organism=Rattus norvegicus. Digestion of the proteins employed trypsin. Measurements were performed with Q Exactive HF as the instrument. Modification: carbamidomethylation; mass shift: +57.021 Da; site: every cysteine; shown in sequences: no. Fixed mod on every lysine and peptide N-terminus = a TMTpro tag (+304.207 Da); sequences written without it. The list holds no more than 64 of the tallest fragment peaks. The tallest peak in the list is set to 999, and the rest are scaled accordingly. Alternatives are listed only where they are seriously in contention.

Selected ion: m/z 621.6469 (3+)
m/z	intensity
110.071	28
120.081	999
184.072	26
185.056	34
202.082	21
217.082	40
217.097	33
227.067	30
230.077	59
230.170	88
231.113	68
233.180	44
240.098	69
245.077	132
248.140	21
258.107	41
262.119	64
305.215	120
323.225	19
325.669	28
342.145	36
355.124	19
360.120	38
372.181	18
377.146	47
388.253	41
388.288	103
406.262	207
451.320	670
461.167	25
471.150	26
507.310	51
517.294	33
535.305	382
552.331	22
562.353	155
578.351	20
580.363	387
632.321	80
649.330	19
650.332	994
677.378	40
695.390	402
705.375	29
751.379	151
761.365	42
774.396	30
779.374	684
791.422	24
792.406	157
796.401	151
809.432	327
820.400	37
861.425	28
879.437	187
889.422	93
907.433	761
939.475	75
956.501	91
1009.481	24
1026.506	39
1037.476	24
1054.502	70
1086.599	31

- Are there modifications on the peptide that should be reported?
  No, nothing to report.

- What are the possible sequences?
  TEDEQFNDEK
How sure: 99%
Could also be: none close

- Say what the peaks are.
  - 120.081: imm(F)
- 202.082: internal ND-CO
- 217.082: internal ED-CO
- 227.067: internal ED-H2O
- 230.077: internal ND
- 240.098: internal EQ-H2O
- 245.077: internal ED
- 258.107: internal EQ
- 262.119: internal FN
- 305.215: whole tag
- 377.146: internal FND
- 406.262: b1
- 451.320: y1
- 507.310: a2
- 517.294: b2-H2O
- 535.305: b2
- 562.353: y2-H2O
- 580.363: y2
- 632.321: b3-H2O
- 650.332: b3
- 677.378: y3-H2O
- 695.390: y3
- 751.379: a4
- 761.365: b4-H2O
- 779.374: b4
- 791.422: y4-H2O
- 792.406: y4-NH3
- 809.432: y4
- 879.437: a5
- 889.422: b5-H2O
- 907.433: b5
- 939.475: y5-NH3
- 956.501: y5
- 1026.506: a6
- 1037.476: b6-NH3
- 1054.502: b6